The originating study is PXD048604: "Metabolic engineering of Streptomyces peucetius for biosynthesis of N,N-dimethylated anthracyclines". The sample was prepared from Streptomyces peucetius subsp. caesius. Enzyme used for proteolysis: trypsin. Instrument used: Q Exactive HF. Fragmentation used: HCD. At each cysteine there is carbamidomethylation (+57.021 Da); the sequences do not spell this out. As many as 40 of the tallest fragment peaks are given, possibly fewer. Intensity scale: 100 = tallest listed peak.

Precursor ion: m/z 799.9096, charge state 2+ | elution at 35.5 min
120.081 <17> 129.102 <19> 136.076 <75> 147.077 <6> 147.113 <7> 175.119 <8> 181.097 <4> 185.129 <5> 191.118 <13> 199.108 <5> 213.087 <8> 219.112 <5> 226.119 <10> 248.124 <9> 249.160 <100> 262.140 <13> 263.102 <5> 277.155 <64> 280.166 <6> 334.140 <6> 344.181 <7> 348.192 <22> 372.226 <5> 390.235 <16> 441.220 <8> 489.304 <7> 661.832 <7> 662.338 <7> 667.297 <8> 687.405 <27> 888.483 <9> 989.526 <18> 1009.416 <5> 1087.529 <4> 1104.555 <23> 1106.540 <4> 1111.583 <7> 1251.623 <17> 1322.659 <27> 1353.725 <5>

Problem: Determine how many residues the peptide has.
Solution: Residue count: 14.

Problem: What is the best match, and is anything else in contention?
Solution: YLAFDTSNPTVKDK - near certain

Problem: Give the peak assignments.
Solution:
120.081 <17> [imm. F] 129.102 <19> [y1-H2O] 136.076 <75> [imm. Y] 147.077 <6> [none] 147.113 <7> [y1] 175.119 <8> [none] 181.097 <4> [internal PT-H2O] 185.129 <5> [internal LA] 191.118 <13> [internal AF-CO] 199.108 <5> [internal PT] 213.087 <8> [none] 219.112 <5> [internal AF] 226.119 <10> [none] 248.124 <9> [none] 249.160 <100> [a2] 262.140 <13> [y2] 263.102 <5> [internal FD] 277.155 <64> [b2] 280.166 <6> [none] 334.140 <6> [internal AFD] 344.181 <7> [none] 348.192 <22> [b3] 372.226 <5> [y3-H2O] 390.235 <16> [y3] 441.220 <8> [none] 489.304 <7> [y4] 661.832 <7> [y12²⁺] 662.338 <7> [y12²⁺ 13C] 667.297 <8> [none] 687.405 <27> [y6] 888.483 <9> [y8] 989.526 <18> [y9] 1009.416 <5> [none] 1087.529 <4> [y10-NH3] 1104.555 <23> [y10] 1106.540 <4> [none] 1111.583 <7> [none] 1251.623 <17> [y11] 1322.659 <27> [y12] 1353.725 <5> [none]

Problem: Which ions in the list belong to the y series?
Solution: y1, y2, y3, y4, y6, y8, y9, y10, y11 and y12.

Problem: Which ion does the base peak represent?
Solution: The signal at m/z 249.160 corresponds to a2, namely the first 2 residues (YL), charge 1+, minus CO.

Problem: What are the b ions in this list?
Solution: b2 and b3.